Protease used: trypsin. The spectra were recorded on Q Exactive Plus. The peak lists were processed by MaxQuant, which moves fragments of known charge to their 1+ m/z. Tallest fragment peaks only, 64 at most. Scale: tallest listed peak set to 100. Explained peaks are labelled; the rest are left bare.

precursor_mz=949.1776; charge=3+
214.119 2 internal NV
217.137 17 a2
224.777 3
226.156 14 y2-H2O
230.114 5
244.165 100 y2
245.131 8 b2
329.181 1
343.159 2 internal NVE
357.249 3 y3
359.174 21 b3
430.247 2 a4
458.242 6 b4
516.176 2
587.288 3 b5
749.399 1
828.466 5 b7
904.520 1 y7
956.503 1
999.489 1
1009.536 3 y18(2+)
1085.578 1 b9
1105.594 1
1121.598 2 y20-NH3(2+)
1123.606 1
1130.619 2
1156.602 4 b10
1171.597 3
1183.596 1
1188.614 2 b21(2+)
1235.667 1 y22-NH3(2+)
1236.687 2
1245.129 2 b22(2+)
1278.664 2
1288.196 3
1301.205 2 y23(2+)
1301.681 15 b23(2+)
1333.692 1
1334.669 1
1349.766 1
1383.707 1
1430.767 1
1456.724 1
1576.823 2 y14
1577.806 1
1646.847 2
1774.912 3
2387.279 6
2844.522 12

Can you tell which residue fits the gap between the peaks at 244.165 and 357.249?
The two peaks differ by 113.084; this matches leucine or isoleucine (L/I), residue mass 113.084.

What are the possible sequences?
{"MINVEKIQEAIGELSNTAYRDLIPK": 0.99}

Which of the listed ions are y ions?
y2, y3, y7, y14, y18 and y23.

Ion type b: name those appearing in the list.
b2, b3, b4, b5, b7, b9, b10, b21, b22 and b23.

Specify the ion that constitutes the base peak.
m/z 244.165 is assigned as y2, that is, the last 2 residues (PK), charge 1+.

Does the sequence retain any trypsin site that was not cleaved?
The missed-cleavage count is 2, with no cut after K6 and R20.